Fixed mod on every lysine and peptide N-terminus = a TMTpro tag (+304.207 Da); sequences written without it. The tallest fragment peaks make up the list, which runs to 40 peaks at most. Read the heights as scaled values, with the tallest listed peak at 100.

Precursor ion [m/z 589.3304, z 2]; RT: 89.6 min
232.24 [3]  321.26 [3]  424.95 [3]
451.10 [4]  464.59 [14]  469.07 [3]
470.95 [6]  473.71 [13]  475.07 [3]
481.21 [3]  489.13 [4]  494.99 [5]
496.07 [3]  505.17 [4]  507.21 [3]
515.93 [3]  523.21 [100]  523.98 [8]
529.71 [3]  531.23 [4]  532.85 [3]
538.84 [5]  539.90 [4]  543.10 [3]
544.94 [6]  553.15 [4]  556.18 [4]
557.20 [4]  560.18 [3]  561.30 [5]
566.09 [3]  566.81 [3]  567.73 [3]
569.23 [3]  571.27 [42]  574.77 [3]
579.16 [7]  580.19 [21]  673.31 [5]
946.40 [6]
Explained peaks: y4 = 505.17, b2 = 489.13, b3 = 560.18, b4 = 673.31, b6 = 946.40, precursor-H2O 2+ = 580.19
Match: SPAISWVN
Reliability: toss-up, 45%
Neutral mass: 1176.646 Da

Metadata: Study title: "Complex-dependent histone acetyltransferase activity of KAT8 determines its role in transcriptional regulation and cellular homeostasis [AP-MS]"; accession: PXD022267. Derived from Homo sapiens. Recorded for this sample: strain: THP-1; material: cells, anti-FLAG immunoprecipitate; treatment: anti-FLAG pull-down; mixed bait: parental, FLAG-KANSL2, FLAG-KANSL3, FLAG-KAT8. Digestion enzyme: trypsin. The peptide ions were fragmented by CID; the mass spectrometer was Orbitrap Fusion Lumos. MS2 resolution: low (0.5 m/z tolerance).